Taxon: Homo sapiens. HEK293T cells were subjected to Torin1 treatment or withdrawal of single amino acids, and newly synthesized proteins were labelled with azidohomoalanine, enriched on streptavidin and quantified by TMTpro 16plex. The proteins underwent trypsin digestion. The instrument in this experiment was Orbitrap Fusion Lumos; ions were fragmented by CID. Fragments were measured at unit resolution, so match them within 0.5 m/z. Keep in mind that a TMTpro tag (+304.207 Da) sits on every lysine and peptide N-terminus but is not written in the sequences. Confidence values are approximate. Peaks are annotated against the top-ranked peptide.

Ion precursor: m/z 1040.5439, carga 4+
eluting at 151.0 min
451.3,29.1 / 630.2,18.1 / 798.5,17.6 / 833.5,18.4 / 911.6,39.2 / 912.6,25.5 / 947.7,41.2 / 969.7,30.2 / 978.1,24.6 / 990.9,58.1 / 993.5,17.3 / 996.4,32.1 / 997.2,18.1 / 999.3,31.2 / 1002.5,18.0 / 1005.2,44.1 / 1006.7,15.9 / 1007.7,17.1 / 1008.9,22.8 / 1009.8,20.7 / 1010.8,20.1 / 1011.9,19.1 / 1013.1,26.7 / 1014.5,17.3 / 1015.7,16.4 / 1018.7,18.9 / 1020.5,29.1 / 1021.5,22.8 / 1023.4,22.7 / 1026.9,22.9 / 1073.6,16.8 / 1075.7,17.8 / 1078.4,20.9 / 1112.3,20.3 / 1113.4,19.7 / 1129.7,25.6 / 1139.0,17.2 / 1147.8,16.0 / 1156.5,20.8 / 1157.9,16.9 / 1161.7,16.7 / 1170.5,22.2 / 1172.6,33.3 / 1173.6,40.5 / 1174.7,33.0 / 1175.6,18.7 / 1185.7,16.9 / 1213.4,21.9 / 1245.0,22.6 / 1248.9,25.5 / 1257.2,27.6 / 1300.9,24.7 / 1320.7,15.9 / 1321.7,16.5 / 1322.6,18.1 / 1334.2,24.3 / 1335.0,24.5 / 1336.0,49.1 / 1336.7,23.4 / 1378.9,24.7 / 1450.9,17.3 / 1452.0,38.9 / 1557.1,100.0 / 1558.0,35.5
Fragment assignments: 833.5 (y7); 1173.6 (y10 +PNE); 1320.7 (y11 +F); 1112.3 (y16++); 1213.4 (y18++ +SD); 1248.9 (y19++ +A); 798.5 (b4); 630.2 (b8++); 1018.7 (b15++); 996.4 (b20+++); 1147.8 (b24+++); 1156.5 (y10-NH3); 911.6 (b5 or b13++); 1174.7 (y10 13C); 1321.7 (y11 13C)
Likeliest peptide: FSQMLHPIFEEASDVIKEEFPNENQVVFAR
Conf.: 90%
Theoretical neutral mass: 4158.1381 Da
Precursor error: +2.0 ppm
Matched intensity: 22%
Backbone bonds with an ion: 10 of 29
Protein: Endoplasmic reticulum resident protein 44 (ERP44, Q9BS26)
Residues: 60-89
Protein's organism: Homo sapiens